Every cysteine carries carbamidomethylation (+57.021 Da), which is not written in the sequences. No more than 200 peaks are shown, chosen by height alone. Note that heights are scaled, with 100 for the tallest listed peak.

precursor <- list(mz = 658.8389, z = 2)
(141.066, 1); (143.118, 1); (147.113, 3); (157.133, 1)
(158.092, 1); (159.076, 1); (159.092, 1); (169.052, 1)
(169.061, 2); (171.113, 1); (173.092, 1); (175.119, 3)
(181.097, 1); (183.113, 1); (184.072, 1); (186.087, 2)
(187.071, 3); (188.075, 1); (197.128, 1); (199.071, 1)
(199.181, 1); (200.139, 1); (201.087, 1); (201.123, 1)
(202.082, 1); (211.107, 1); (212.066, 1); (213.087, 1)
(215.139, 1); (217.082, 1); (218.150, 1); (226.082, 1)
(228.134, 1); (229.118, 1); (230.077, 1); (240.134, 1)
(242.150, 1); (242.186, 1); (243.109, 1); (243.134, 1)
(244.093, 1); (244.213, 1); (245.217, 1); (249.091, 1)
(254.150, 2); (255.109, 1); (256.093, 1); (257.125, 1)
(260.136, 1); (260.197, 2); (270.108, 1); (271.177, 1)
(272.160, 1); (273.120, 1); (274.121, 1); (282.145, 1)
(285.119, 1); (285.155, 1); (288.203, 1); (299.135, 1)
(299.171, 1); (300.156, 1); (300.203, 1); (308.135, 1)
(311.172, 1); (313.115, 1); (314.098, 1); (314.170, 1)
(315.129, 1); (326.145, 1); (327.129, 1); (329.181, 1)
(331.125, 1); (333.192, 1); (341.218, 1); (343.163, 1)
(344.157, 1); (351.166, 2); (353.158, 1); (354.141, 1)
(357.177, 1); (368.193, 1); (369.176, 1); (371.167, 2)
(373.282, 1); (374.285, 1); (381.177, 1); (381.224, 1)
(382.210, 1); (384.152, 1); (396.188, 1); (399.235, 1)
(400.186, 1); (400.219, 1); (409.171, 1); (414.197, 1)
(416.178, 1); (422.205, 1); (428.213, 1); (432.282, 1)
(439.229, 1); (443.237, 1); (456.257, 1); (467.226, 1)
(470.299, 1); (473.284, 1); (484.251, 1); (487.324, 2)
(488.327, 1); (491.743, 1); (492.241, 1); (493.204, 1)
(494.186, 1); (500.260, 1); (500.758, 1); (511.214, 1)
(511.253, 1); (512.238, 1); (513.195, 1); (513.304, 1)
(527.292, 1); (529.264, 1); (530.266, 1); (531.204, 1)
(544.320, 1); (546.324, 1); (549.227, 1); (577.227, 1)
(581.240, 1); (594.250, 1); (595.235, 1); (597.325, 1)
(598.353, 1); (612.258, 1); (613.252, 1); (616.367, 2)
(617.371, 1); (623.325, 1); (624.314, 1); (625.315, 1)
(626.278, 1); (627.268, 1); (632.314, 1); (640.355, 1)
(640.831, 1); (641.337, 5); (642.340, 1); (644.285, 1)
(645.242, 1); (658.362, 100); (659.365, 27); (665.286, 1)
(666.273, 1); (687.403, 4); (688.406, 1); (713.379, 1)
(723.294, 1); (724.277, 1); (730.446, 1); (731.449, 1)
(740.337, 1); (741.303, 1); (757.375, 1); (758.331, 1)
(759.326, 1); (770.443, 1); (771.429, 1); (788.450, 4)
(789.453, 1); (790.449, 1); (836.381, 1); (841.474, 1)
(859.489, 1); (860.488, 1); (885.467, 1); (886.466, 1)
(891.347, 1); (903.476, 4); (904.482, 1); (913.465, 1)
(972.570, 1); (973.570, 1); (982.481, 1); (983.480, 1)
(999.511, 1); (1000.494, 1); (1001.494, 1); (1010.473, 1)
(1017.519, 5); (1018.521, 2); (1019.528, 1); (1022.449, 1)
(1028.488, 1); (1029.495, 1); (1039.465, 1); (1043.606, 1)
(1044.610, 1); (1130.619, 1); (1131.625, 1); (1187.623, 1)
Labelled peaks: 147.113 = y1 +K; 260.197 = y2 +L; 373.282 = y3 +L; 487.324 = y4 +N; 616.367 = y5 +E; 687.403 = y6 +A; 788.450 = y7 +T; 903.476 = y8 +D; 1017.519 = y9 +N; 1187.623 = y11 +GL; 187.071 = b2 +EG; 300.156 = b3 +L; 414.197 = b4 +N; 242.186 = y2-18; 470.299 = y4-17; 598.353 = y5-18; 770.443 = y7-18; 771.429 = y7-17; 885.467 = y8-18; 443.237 = y8-18^2+; 999.511 = y9-18; 1000.494 = y9-17; 500.260 = y9-18^2+; 169.061 = b2-18; 282.145 = b3-18; 396.188 = b4-18; 511.214 = b5-18; 612.258 = b6-18; 613.252 = b6-17; 1039.465 = b10-18; 159.076 = a2; 272.160 = a3; 143.118 = int(GL-28); 171.113 = int(GL); 173.092 = int(TA); 199.071 = int(DT-18); 200.139 = int(LN-28); 201.087 = int(AE); 202.082 = int(ND-28); 217.082 = int(DT); 226.082 = int(EN-18); 228.134 = int(LN); 230.077 = int(ND); 244.093 = int(EN); 285.155 = int(GLN); 313.115 = int(NDT-18); 315.129 = int(AEN); 331.125 = int(NDT); 341.218 = int(NLL); 343.163 = int(LND); 357.177 = int(ENL); 400.186 = int(GLND); 416.178 = int(TAEN); 428.213 = int(AENL); 188.075 = b2 isotope; 374.285 = y3 isotope; 488.327 = y4 isotope; 500.758 = y9-18^2+ isotope; 617.371 = y5 isotope; 688.406 = y6 isotope; 789.453 = y7 isotope; 790.449 = y7 2nd isotope; 886.466 = y8-18 isotope; 904.482 = y8 isotope; 1001.494 = y9-17 isotope; 1018.521 = y9 isotope; 1019.528 = y9 2nd isotope
Assignment: EGLNDTAENLLK
Confidence: 99%
Mods: none
Monoisotopic mass: 1315.6620 Da
Share of listed intensity explained: 25%
Bonds covered: 11 of 11
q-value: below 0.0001
Organism: Entamoeba histolytica
Order taken from the database: none
Probably mixed in: ANSAIEAINTIAK (2+, m/z 658.36): 186.087 = b2; 218.150 = y2; 273.120 = b3; 344.157 = b4; 432.282 = y4; 546.324 = y5; 730.446 = y7; 859.489 = y8; 972.570 = y9; 1043.606 = y10

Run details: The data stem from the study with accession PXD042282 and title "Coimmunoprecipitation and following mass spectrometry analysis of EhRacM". The biological source of the sample is Entamoeba histolytica HM-1:IMSS. Proteolysis: trypsin. Instrument: Orbitrap Fusion Lumos.